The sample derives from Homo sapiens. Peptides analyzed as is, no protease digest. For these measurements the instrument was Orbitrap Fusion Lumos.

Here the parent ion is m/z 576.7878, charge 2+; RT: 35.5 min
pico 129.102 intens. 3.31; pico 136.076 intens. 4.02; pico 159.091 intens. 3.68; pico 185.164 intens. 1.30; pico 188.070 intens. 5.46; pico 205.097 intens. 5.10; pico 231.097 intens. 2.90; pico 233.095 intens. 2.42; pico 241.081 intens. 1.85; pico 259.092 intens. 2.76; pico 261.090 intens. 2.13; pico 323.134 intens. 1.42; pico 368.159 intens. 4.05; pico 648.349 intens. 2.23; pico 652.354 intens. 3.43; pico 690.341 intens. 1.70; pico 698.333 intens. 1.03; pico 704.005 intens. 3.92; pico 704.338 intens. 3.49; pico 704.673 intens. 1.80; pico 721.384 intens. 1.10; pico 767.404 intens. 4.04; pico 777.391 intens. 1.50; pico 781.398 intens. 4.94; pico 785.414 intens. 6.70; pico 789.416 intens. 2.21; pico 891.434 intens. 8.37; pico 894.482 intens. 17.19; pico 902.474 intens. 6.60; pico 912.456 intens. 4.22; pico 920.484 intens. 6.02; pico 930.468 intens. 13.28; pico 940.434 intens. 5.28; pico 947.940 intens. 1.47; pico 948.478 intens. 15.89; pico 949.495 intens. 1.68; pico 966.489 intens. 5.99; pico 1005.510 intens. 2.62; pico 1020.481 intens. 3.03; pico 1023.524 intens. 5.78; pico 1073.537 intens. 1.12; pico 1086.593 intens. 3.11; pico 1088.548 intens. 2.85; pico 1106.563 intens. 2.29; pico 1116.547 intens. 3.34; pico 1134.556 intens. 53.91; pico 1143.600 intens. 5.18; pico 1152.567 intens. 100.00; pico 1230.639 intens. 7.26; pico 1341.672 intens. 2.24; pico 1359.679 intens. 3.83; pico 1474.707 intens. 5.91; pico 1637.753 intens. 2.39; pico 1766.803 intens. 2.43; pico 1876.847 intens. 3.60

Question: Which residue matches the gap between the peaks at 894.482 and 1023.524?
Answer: The observed gap, 129.042, agrees with the residue mass of glutamate (E), 129.043.

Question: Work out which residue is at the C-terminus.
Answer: W, tryptophan.

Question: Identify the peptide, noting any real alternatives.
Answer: EELERKYW
Estimated confidence: 99%

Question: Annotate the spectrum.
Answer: 136.076: Y immonium, 159.091: W immonium, 205.097: y1, 231.097: a2, 241.081: b2-18, 259.092: b2, 368.159: y2, 652.354: y4, 767.404: b6-18, 781.398: y5, 785.414: b6, 894.482: y6, 920.484: a7, 930.468: b7-18, 948.478: b7, 1005.510: y7-18, 1023.524: y7, 1152.567: precursor
Probably mixed in: MENEMRTQL, 2+, precursor 576.26. Ions: 261.090: b2, 648.349: y5, 777.391: y6, 891.434: y7, 1020.481: y8